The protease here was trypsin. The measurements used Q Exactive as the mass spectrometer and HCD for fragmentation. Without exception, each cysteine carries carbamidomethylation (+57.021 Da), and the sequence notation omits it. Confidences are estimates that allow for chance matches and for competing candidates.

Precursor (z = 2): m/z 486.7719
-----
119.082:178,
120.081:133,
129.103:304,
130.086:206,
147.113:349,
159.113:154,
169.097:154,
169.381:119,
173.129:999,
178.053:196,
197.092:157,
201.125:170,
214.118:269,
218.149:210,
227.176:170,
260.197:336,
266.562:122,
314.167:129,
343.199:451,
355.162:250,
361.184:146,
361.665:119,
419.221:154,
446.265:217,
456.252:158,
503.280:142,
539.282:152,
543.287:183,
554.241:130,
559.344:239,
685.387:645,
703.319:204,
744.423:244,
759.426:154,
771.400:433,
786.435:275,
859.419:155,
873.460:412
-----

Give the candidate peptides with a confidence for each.
VNEAIVEAK
Confidence: 95%

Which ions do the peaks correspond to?
129.10 [y(1)-H2O+], 130.09 [y(1)-NH3+], 147.11 [y(1)+], 197.09 [b(2)-NH3+], 201.13 [y(2)-NH3+], 214.12 [b(2)+], 218.15 [y(2)+], 446.27 [y(4)+], 559.34 [y(5)+], 759.43 [y(7)+], 873.46 [y(8)+]

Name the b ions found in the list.
b2.

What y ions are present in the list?
y1, y2, y4, y5, y7 and y8.